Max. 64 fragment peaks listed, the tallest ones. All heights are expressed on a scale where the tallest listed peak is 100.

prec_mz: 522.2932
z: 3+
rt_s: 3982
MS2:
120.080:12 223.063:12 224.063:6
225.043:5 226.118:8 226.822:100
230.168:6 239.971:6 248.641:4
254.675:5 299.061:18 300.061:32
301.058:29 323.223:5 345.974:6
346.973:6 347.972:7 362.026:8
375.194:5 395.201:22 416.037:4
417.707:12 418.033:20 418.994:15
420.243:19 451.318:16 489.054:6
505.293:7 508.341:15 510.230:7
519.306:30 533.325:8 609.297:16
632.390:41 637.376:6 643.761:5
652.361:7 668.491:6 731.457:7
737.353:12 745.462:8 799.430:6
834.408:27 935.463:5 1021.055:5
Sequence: [TMTpro]-DVLVPQVDGYR
ID confidence: 99%
Modifications: a TMTpro tag on the N-terminus | Formula: C64[13C]7H114N16[15N]2O21 | Calculated mass: 1563.8581 Da | Matched intensity: 31% | Bond coverage: 8 of 10 | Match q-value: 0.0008 | Residues the ladder does not order: G9-R11
Peak assignments: 395.201 = y3, 510.230 = y4, 609.297 = y5, 737.353 = y6, 834.408 = y7, 417.707 = y7++, 420.243 = b1, 519.306 = b2, 632.390 = b3, 731.457 = b4

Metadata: Organism: Bdellovibrio bacteriovorus HD100. Conditions of this sample: strain: HD100 and K-12 MG1655; material: cell pellet; genotype: wild type; medium: Ca/HEPES buffer. The proteins were cleaved with trypsin. Run on Orbitrap Fusion Lumos.